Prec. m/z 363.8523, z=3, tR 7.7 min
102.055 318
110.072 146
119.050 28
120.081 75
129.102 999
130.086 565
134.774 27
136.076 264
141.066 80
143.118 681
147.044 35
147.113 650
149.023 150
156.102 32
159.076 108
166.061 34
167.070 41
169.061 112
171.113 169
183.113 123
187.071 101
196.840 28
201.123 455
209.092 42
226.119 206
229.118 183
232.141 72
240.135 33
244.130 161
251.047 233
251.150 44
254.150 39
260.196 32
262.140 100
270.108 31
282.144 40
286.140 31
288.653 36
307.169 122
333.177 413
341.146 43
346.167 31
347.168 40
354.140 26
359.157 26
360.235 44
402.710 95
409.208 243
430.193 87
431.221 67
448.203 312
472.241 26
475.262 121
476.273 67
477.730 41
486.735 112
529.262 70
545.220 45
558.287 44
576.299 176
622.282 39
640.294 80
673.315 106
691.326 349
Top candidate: VEGLDKDGEK
Reliability: 0.99
Modifications: none; Molecular formula: C45H76N12O19; Calculated mass: 1088.5350 Da; Precursor error: +0.1 ppm; Intensity explained: 54%; Cleavages seen: 7 of 9; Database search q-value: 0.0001; Protein: Alpha-2-macroglobulin receptor-associated protein (Lrpap1, P55302); Species: Mus musculus; Order taken from the database: V1-E2, G8-E9
Matched peaks:
102.055 318 Imm-E
110.072 146 unassigned
119.050 28 unassigned
120.081 75 unassigned
129.102 999 y1-H2O
130.086 565 y1-NH3
134.774 27 unassigned
136.076 264 unassigned
141.066 80 unassigned
143.118 681 unassigned
147.044 35 unassigned
147.113 650 y1
149.023 150 unassigned
156.102 32 unassigned
159.076 108 unassigned
166.061 34 unassigned
167.070 41 unassigned
169.061 112 unassigned
171.113 169 unassigned
183.113 123 unassigned
187.071 101 unassigned
196.840 28 unassigned
201.123 455 a2
209.092 42 unassigned
226.119 206 unassigned
229.118 183 b2
232.141 72 unassigned
240.135 33 unassigned
244.130 161 unassigned
251.047 233 unassigned
251.150 44 unassigned
254.150 39 unassigned
260.196 32 unassigned
262.140 100 unassigned
270.108 31 unassigned
282.144 40 unassigned
286.140 31 b3
288.653 36 y5++
307.169 122 unassigned
333.177 413 y3
341.146 43 unassigned
346.167 31 y6++
347.168 40 unassigned
354.140 26 unassigned
359.157 26 int. DKD
360.235 44 unassigned
402.710 95 y7++
409.208 243 unassigned
430.193 87 y4-H2O
431.221 67 y8++
448.203 312 y4
472.241 26 int. LDKD
475.262 121 unassigned
476.273 67 unassigned
477.730 41 unassigned
486.735 112 y9-H2O++
529.262 70 unassigned
545.220 45 unassigned
558.287 44 y5-H2O
576.299 176 y5
622.282 39 unassigned
640.294 80 unassigned
673.315 106 y6-H2O
691.326 349 y6

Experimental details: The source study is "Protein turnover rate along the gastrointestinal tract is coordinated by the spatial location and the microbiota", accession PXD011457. Sample source (organism): Mus musculus. The sample: fraction: SAX fraction pH 3. The digestion used trypsin. The method of fragmentation was HCD.